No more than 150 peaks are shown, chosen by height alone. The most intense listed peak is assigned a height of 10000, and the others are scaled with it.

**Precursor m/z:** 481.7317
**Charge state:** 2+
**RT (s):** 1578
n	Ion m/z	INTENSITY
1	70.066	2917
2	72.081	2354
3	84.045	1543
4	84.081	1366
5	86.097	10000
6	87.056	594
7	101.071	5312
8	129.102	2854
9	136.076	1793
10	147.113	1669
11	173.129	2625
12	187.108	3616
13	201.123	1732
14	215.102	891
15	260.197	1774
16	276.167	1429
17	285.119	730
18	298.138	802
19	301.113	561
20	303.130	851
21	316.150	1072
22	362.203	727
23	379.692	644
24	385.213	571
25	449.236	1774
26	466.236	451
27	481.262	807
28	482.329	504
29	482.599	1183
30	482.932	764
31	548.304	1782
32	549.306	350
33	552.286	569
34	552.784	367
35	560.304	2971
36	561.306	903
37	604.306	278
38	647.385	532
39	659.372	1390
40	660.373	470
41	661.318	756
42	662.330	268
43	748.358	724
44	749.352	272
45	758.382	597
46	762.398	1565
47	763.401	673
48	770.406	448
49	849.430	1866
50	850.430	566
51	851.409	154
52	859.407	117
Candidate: unknown
Neutral mass: 961.449 Da

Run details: This sample is of Mus musculus origin. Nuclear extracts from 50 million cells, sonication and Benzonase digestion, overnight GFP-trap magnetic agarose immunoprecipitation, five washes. The sample: material: nuclear extract; extract: GFP-trap immunoprecipitate. The digest was prepared with trypsin. Setup: Q Exactive HF-X, HCD.